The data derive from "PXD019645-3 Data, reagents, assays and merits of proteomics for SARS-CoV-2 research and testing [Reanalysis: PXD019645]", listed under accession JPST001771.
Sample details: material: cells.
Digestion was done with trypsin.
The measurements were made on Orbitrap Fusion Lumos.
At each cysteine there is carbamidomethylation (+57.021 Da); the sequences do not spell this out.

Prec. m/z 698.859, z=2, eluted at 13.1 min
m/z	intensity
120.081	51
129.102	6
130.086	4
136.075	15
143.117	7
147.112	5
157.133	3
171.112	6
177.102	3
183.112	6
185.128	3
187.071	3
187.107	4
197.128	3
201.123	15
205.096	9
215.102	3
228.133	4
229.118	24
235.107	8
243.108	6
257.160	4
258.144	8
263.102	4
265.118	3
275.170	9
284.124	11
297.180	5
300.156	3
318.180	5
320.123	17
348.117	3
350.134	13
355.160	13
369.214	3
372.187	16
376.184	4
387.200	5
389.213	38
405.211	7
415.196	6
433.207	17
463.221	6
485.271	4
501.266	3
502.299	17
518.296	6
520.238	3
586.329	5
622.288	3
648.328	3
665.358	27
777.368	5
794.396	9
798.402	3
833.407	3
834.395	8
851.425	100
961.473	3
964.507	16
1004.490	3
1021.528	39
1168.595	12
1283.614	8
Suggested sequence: LDFGIGEYINQK
Posterior probability: 99%
PTMs: none
Explained intensity: 86%
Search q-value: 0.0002
Stretches of unproven order: none
Matched peaks:
120.081	51	imm(F)
129.102	6	y1-H2O
130.086	4	y1-NH3
136.075	15	imm(Y)
143.117	7	int(GI-CO)
147.112	5	y1
157.133	3	unknown
171.112	6	int(GI)
177.102	3	int(FG-CO)
183.112	6	unknown
185.128	3	unknown
187.071	3	int(GE)
187.107	4	unknown
197.128	3	unknown
201.123	15	a2
205.096	9	int(FG)
215.102	3	unknown
228.133	4	int(IN)
229.118	24	b2
235.107	8	int(DF-CO)
243.108	6	int(NQ)
257.160	4	y2-H2O
258.144	8	y2-NH3
263.102	4	int(DF)
265.118	3	unknown
275.170	9	y2
284.124	11	unknown
297.180	5	unknown
300.156	3	int(IGE)
318.180	5	int(FGI)
320.123	17	int(DFG)
348.117	3	unknown
350.134	13	int(GEY)
355.160	13	unknown
369.214	3	unknown
372.187	16	y3-NH3
376.184	4	b3
387.200	5	unknown
389.213	38	y3
405.211	7	a4
415.196	6	b4-H2O
433.207	17	b4
463.221	6	unknown
485.271	4	y4-NH3
501.266	3	unknown
502.299	17	y4
518.296	6	unknown
520.238	3	int(EYIN)
586.329	5	unknown
622.288	3	unknown
648.328	3	y5-NH3
665.358	27	y5
777.368	5	y6-NH3
794.396	9	y6
798.402	3	unknown
833.407	3	y7-H2O
834.395	8	y7-NH3
851.425	100	y7
961.473	3	unknown
964.507	16	y8
1004.490	3	y9-NH3
1021.528	39	y9
1168.595	12	y10
1283.614	8	y11